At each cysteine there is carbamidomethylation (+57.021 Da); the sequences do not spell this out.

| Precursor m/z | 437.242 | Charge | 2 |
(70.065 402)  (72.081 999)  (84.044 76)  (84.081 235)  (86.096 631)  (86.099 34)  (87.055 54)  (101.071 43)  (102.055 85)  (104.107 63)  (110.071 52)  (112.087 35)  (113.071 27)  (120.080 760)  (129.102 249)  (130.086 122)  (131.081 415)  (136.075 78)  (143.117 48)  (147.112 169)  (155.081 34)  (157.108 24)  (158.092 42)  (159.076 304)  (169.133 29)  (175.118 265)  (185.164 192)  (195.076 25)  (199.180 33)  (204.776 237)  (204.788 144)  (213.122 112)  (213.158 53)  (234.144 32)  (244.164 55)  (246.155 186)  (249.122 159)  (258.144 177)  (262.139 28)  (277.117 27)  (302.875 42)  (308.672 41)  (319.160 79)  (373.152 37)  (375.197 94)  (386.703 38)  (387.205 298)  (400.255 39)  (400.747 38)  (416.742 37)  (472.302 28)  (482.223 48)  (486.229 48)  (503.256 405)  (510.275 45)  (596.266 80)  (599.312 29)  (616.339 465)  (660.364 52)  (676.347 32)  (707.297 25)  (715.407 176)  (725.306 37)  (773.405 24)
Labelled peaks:
- 175.12: y1 +R
- 246.16: y2 +A
- 375.20: y3 +E
- 503.26: y4 +Q
- 616.34: y5 +L
- 308.67: y5++
- 715.41: y6 +V
- 159.08: b2 +SA
- 258.14: b3 +V
- 157.11: y1-H2O
- 158.09: y1-NH3
- 486.23: y4-NH3
- 599.31: y5-NH3
- 131.08: a2
- 185.16: internal-VL-CO
- 213.16: internal-VL
- 72.08: imm V
- 84.04: imm E-H2O
- 86.10: imm L/I
- 101.07: imm Q
- 102.06: imm E
- 112.09: imm R-NH3
Proposed peptide: SAVLQEAR (near certain, 99%)
Mods: none
Chemical formula: C36H64N12O13
Monoisotopic mass: 872.4716 Da
Matched intensity: 53%
Bond coverage: 6 of 7
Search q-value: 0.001
Neutral mass: 872.469 Da
Apparently also in the isolation window: FENYGDK/2 at m/z 436.69, with y1 147.11, y2 262.14, b2 277.12, y3 319.16, y4 482.22, y5 596.27, y6 725.31

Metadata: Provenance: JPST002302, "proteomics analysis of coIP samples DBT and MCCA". Origin (species): Mus musculus. Sample conditions: genotype: wild type; treatment: anti-DBT antibody pull-down. The protease here was trypsin. Measured on Q Exactive (HCD).